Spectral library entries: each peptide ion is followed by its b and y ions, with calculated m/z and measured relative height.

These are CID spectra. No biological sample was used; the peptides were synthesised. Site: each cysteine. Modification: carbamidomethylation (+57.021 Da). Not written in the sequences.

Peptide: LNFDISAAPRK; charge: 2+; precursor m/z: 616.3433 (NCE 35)
MZ: 228.13 ab: 16 assignment: b2
MZ: 303.21 ab: 1 assignment: y2
MZ: 315.19 ab: 2 assignment: y6^2
MZ: 371.73 ab: 7 assignment: y7^2
MZ: 375.20 ab: 7 assignment: b3
MZ: 400.27 ab: 32 assignment: y3
MZ: 429.25 ab: 3 assignment: y8^2
MZ: 471.30 ab: 37 assignment: y4
MZ: 490.23 ab: 33 assignment: b4
MZ: 502.78 ab: 57 assignment: y9^2
MZ: 542.34 ab: 35 assignment: y5
MZ: 543.29 ab: 9 assignment: b10^2
MZ: 559.80 ab: 30 assignment: y10^2
MZ: 603.31 ab: 15 assignment: b5
MZ: 629.37 ab: 100 assignment: y6
MZ: 690.35 ab: 4 assignment: b6
MZ: 742.46 ab: 52 assignment: y7
MZ: 761.38 ab: 5 assignment: b7
MZ: 832.42 ab: 6 assignment: b8
MZ: 857.48 ab: 36 assignment: y8
MZ: 1004.55 ab: 29 assignment: y9
MZ: 1085.57 ab: 4 assignment: b10
MZ: 1118.60 ab: 1 assignment: y10

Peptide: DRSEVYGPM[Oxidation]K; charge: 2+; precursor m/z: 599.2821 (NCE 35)
MZ: 272.14 ab: 3 assignment: b2
MZ: 294.15 ab: 2 assignment: y2
MZ: 391.20 ab: 8 assignment: y3
MZ: 404.19 ab: 2 assignment: b7^2
MZ: 448.22 ab: 14 assignment: y4
MZ: 452.71 ab: 4 assignment: b8^2
MZ: 488.21 ab: 16 assignment: b4
MZ: 526.23 ab: 2 assignment: b9^2
MZ: 541.77 ab: 100 assignment: y9^2
MZ: 587.28 ab: 16 assignment: b5
MZ: 611.29 ab: 9 assignment: y5
MZ: 710.35 ab: 7 assignment: y6
MZ: 750.34 ab: 35 assignment: b6
MZ: 807.36 ab: 33 assignment: b7
MZ: 839.40 ab: 1 assignment: y7
MZ: 904.42 ab: 2 assignment: b8
MZ: 926.43 ab: 5 assignment: y8
MZ: 1051.45 ab: 12 assignment: b9

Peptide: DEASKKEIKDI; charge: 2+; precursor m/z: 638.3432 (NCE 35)
MZ: 245.08 ab: 10 assignment: b2
MZ: 316.11 ab: 3 assignment: b3
MZ: 394.69 ab: 1 assignment: b7^2
MZ: 403.15 ab: 3 assignment: b4
MZ: 437.27 ab: 2 assignment: y7^2
MZ: 451.23 ab: 9 assignment: b8^2
MZ: 480.79 ab: 5 assignment: y8^2
MZ: 488.31 ab: 4 assignment: y4
MZ: 515.28 ab: 8 assignment: b9^2
MZ: 516.31 ab: 30 assignment: y9^2
MZ: 531.24 ab: 5 assignment: b5
MZ: 572.80 ab: 100 assignment: b10^2
MZ: 580.83 ab: 32 assignment: y10^2
MZ: 617.35 ab: 8 assignment: y5
MZ: 659.34 ab: 2 assignment: b6
MZ: 745.45 ab: 8 assignment: y6
MZ: 788.38 ab: 5 assignment: b7
MZ: 873.54 ab: 5 assignment: y7
MZ: 901.46 ab: 2 assignment: b8
MZ: 960.57 ab: 7 assignment: y8
MZ: 1031.61 ab: 8 assignment: y9

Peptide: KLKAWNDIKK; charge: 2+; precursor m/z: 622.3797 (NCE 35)
MZ: 242.19 ab: 19 assignment: b2
MZ: 275.21 ab: 11 assignment: y2
MZ: 370.28 ab: 15 assignment: b3
MZ: 371.22 ab: 4 assignment: b6^2
MZ: 388.29 ab: 36 assignment: y3
MZ: 402.22 ab: 1 assignment: y6^2
MZ: 428.74 ab: 6 assignment: b7^2
MZ: 437.74 ab: 3 assignment: y7^2
MZ: 441.32 ab: 6 assignment: b4
MZ: 485.28 ab: 6 assignment: b8^2
MZ: 501.79 ab: 34 assignment: y8^2
MZ: 503.32 ab: 7 assignment: y4
MZ: 549.33 ab: 42 assignment: b9^2
MZ: 558.33 ab: 100 assignment: y9^2
MZ: 617.36 ab: 2 assignment: y5
MZ: 627.40 ab: 1 assignment: b5
MZ: 741.44 ab: 4 assignment: b6
MZ: 803.44 ab: 34 assignment: y6
MZ: 856.47 ab: 92 assignment: b7
MZ: 874.48 ab: 64 assignment: y7
MZ: 969.55 ab: 76 assignment: b8
MZ: 1002.57 ab: 37 assignment: y8
MZ: 1097.65 ab: 45 assignment: b9
MZ: 1115.66 ab: 24 assignment: y9